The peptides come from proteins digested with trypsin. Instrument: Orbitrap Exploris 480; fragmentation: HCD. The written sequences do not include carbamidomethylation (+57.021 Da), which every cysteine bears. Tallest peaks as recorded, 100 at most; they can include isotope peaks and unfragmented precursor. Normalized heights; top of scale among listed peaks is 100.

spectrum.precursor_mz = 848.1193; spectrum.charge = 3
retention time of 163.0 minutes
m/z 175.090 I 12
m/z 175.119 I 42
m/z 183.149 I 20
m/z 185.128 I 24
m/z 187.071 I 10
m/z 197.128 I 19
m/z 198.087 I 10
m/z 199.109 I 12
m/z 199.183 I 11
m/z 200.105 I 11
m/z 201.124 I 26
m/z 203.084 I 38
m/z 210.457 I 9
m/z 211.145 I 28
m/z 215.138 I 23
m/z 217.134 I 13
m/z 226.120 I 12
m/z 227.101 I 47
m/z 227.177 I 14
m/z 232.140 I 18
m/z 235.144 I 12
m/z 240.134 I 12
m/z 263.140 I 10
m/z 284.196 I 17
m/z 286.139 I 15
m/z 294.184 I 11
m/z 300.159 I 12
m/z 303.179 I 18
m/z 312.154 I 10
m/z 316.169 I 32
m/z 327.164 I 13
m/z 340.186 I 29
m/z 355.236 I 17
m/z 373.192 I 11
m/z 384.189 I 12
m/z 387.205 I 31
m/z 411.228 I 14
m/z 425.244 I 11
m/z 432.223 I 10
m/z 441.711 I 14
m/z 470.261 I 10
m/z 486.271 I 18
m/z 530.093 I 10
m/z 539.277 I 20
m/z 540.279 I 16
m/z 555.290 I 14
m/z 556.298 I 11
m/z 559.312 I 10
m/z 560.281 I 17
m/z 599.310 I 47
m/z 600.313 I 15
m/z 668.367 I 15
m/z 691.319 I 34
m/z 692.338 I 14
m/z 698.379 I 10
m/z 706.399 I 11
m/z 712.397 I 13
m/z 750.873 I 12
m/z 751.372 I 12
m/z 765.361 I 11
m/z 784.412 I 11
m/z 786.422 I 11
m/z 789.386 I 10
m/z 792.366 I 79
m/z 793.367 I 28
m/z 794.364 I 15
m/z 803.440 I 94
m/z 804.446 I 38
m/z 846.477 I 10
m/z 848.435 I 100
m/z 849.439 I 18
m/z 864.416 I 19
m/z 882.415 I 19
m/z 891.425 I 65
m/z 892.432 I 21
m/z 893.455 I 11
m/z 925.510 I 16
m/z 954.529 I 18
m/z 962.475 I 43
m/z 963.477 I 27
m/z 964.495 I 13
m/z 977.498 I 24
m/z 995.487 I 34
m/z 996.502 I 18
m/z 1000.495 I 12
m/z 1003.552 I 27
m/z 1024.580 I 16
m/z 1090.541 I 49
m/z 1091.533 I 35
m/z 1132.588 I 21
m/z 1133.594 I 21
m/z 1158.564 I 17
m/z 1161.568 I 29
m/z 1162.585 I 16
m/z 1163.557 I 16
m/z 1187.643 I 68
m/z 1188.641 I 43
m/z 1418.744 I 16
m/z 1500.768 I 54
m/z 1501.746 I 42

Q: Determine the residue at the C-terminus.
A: Arginine, written R.

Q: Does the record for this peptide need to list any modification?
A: No, none to report.

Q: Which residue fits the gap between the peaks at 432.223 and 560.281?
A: A gap of 128.058 fits glutamine (Q), residue mass 128.059.

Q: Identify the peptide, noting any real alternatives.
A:
* MALAVLSGLSVPELAQAVTMQEAGR - high

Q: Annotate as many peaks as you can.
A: a2 = 175.090; y1 = 175.119; b2 = 203.084; y2 = 232.140; int LAV = 284.196; y3 = 303.179; b3 = 316.169; int PEL = 340.186; int ALAV = 355.236; b4 = 387.205; y4 = 432.223; b5 = 486.271; y5 = 560.281; b7-H2O = 668.367; y6 = 691.319; y14^2 = 750.873; y14^2 iso1 = 751.372; y7 = 792.366; y7 iso1 = 793.367; y7 iso2 = 794.364; y8 = 891.425; y8 iso1 = 892.432; b10-H2O = 925.510; y9 = 962.475; y9 iso1 = 963.477; b11-H2O = 1024.580; y10 = 1090.541; y11 = 1161.568; y14 = 1500.768

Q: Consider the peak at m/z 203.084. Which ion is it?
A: The peak at m/z 203.084 is the ion b2, which here means the first 2 residues (MA), charge 1+.

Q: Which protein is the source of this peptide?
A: Holliday junction branch migration complex subunit RuvA (ruvA, Q1LRB6), residues 85 to 109.

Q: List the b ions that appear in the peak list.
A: b2, b3, b4 and b5.